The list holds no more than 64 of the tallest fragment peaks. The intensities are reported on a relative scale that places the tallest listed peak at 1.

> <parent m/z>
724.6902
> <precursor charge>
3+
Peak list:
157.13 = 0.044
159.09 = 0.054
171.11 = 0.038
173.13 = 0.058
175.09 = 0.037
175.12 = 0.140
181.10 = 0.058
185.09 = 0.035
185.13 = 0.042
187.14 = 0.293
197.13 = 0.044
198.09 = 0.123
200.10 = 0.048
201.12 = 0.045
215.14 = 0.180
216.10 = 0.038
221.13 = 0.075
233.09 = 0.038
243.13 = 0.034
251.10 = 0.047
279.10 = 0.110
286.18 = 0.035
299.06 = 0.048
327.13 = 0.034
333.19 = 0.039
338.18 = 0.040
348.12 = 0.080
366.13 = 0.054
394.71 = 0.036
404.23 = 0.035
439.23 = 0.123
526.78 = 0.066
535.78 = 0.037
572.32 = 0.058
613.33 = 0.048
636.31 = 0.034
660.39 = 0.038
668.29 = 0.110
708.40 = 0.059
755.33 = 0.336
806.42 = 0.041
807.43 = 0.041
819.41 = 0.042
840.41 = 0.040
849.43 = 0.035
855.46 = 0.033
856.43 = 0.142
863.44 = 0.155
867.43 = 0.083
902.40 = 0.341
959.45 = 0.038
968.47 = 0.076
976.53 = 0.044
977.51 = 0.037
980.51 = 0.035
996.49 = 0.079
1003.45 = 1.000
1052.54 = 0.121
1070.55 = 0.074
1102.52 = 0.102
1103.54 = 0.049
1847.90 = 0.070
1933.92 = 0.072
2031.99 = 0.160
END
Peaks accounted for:
m/z 157.13: LA-28 internal
m/z 173.13: TV-28 internal
m/z 175.12: y1
m/z 185.13: LA internal
m/z 187.14: a2
m/z 197.13: b2-18
m/z 198.09: NT-18 internal
m/z 200.10: AQ internal
m/z 201.12: TV internal
m/z 215.14: b2
m/z 216.10: NT internal
m/z 243.13: LE internal
m/z 286.18: b3
m/z 338.18: y2
m/z 439.23: y3
m/z 613.33: b6
m/z 668.29: y5
m/z 708.40: b7-18
m/z 755.33: y6
m/z 855.46: b8
m/z 902.40: y7
m/z 1003.45: y8
m/z 1052.54: b10-18
m/z 1070.55: b10
m/z 1102.52: y9
What it could be:
#1 TLAQQALENTVTFSNDTYR | very high
Modifications: none
Elemental formula: C93H146N26O34
Mass error: -0.3 ppm
Share of listed intensity explained: 61%
Bond coverage: 12 of 18
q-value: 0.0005
Observed mass: 2171.049 Da

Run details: The analysed material came from Enterobacter cloacae. Experimental condition: strain: ATCC 23355; material: cell lysate; extract: streptavidin enrichment of click-labelled proteins. The peptides come from proteins digested with trypsin. These spectra were measured on Q Exactive Plus. The peak lists were processed by MaxQuant, which moves fragments of known charge to their 1+ m/z.